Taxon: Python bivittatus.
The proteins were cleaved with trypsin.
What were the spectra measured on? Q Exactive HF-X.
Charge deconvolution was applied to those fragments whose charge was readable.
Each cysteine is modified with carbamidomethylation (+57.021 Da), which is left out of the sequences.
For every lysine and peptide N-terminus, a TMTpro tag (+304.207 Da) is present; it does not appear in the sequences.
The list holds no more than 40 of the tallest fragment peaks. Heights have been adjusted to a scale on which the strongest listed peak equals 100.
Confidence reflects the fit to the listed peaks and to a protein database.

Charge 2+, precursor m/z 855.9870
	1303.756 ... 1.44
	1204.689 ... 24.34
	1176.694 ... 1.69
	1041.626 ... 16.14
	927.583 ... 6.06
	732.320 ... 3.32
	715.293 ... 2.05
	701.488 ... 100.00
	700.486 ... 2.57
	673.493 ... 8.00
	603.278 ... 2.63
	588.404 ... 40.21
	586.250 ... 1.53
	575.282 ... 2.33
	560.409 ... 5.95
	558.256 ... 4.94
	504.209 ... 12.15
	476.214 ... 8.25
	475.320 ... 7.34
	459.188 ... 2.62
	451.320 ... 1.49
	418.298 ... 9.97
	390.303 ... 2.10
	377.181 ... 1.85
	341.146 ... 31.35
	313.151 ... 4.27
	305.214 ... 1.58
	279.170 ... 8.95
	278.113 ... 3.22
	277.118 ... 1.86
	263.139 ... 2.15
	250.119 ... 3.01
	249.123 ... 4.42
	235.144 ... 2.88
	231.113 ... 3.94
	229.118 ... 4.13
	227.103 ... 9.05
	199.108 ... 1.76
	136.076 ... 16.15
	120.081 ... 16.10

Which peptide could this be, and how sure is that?
IGLIPENYVEFL (prob. 99%)

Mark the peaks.
* 279.170 = y2
* 418.298 = b1
* 475.320 = b2
* 588.404 = b3
* 701.488 = b4
* 927.583 = b6
* 1041.626 = b7
* 1204.689 = b8
* 1303.756 = b9
* 390.303 = a1
* 560.409 = a3
* 673.493 = a4
* 1176.694 = a8
* 199.108 = internal PE-CO
* 227.103 = internal PE
* 229.118 = internal VE
* 235.144 = internal YV-CO
* 249.123 = internal EF-CO
* 250.119 = internal NY-CO
* 263.139 = internal YV
* 277.118 = internal EF
* 278.113 = internal NY
* 341.146 = internal PEN
* 377.181 = internal NYV
* 504.209 = internal PENY
* 603.278 = internal PENYV
* 732.320 = internal PENYVE
* 120.081 = imm F
* 136.076 = imm Y
* 305.214 = cleaved tag

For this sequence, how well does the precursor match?
m/z calculated: 855.9855. Resulting error: +1.7 ppm.